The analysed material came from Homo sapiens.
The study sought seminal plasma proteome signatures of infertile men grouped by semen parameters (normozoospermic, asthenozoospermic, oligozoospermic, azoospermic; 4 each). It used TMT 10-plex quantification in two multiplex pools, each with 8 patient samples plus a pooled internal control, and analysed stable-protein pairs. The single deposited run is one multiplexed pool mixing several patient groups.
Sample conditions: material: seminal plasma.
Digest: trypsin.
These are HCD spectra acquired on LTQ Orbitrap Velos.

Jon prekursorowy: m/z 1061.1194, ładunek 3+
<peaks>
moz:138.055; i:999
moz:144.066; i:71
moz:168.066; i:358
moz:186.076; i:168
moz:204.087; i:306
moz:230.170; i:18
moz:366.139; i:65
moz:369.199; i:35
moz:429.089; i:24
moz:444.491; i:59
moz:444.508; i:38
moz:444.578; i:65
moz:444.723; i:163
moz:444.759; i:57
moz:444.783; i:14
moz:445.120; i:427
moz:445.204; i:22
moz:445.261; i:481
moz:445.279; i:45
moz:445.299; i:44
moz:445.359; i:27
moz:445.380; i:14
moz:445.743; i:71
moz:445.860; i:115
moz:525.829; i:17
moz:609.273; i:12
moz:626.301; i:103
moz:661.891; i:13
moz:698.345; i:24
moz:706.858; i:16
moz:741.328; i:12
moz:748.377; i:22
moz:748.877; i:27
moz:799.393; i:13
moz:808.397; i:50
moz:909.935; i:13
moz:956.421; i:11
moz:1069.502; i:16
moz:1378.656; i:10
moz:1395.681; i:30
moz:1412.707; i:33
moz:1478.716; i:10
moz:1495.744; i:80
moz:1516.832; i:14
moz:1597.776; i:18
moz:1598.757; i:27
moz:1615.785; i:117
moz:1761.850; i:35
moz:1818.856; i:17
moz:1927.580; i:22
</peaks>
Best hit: (tmt)-N(HexNAc4Hex5Fuc1)LSQDQEHGR, good
Modifications: a TMT 6/10/11-plex tag on the N-terminus and an N-glycan of composition HexNAc4Hex5Fuc1 on N1
Error: -1.2 ppm
Intensity explained: 55%
Bonds covered: 5 of 9
Observed mass: 3180.336 Da
Residues the ladder does not order: S3-Q4, Q6-E7, H8-R10
Ion assignments: 369.199: y3+, 626.301: y5+, 741.328: y6+, 956.421: y8+, 1069.502: y9+, 609.273: y5-NH3+, 138.055: ox HexNAc fragment, 144.066: ox HexNAc fragment, 168.066: ox HexNAc-2H2O, 186.076: ox HexNAc-H2O, 204.087: ox HexNAc, 366.139: ox HexHexNAc, 706.858: Y0++, 808.397: Y1++, 909.935: Y2++, 1412.707: Y0+, 1615.785: Y1+, 1761.850: Y1+Fuc+, 1818.856: Y2+, 230.170: cleaved tag